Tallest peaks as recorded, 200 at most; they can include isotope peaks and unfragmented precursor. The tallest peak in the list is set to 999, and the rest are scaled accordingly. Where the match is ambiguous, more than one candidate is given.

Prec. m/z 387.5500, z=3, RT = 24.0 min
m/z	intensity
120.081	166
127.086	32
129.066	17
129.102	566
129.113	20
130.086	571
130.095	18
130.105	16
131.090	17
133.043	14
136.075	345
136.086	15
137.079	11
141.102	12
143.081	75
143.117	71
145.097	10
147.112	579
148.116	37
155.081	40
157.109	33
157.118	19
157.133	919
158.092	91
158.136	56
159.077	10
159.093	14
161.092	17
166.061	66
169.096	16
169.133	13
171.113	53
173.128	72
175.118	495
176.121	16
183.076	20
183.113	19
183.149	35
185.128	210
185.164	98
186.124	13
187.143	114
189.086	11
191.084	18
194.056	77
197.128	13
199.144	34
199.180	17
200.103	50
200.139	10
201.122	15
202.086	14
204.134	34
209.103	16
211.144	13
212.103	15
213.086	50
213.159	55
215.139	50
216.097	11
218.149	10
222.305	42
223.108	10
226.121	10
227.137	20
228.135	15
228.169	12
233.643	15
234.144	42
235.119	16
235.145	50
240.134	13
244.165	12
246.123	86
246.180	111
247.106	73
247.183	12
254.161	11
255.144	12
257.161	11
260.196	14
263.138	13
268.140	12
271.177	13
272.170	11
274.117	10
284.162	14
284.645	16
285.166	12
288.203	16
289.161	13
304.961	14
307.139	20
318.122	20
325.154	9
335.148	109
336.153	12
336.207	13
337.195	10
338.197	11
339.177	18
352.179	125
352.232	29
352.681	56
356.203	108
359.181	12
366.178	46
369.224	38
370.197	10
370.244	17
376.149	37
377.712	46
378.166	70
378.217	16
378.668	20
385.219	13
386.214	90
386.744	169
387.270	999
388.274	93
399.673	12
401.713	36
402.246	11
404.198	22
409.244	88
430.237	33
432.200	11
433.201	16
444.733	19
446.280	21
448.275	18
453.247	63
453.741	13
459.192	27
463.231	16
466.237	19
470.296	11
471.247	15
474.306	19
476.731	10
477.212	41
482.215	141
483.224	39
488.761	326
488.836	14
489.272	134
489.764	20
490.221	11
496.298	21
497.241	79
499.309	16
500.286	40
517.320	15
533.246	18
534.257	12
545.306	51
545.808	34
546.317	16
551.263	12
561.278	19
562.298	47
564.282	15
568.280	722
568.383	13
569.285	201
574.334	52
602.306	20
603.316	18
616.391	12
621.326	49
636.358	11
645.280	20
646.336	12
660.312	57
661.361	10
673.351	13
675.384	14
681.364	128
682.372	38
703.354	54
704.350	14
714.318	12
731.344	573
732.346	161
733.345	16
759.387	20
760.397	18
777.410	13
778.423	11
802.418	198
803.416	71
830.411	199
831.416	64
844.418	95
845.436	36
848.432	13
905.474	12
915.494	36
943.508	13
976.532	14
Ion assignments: 129.10 [y(1)-H2O], 129.11 [imm R], 130.09 [y(1)-NH3], 131.09 [y(1)-NH3 13C], 136.08 [imm Y], 137.08 [imm Y 13C], 147.11 [y(1)], 148.12 [y(1) 13C], 157.13 [a(2)], 158.14 [a(2) 13C], 185.13 [b(2)], 228.17 [a(3)], 246.18 [y(2)], 247.18 [y(2) 13C], 356.20 [internal-AQR], 376.15 [internal-PDY], 378.17 [internal-DYV], 409.24 [y(3)], 444.73 [y(7)-NH3(2+)], 453.25 [y(7)(2+)], 488.76 [y(8)(2+)], 545.31 [y(9)(2+)], 545.81 [y(9)(2+) 13C], 621.33 [y(5)], 905.47 [y(7)]
Rank 1: ALAQRPDYVK
P(correct): 0.99
PTMs: none
Elemental formula: C52H85N15O15
Theoretical neutral mass: 1159.6350 Da
Error: -5.8 ppm
Explained intensity: 33%
Bonds covered: 7 of 9
Taxon: Mus musculus
Observed mass: 1159.628 Da
Residues the ladder does not order: Q4-R5, P6-D7

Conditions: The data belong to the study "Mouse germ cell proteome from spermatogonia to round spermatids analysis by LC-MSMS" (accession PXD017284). The sample under study is from Mus musculus. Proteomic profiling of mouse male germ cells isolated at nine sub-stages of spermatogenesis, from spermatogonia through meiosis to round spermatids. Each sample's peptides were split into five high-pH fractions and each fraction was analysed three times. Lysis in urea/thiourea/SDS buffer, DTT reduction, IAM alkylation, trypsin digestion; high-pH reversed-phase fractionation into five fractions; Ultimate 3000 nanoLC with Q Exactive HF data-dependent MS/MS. Conditions of this sample: material: male germ cells; fraction: fraction 3. The protein sample was treated with trypsin for digestion. Fragmentation: HCD; instrument: Q Exactive HF.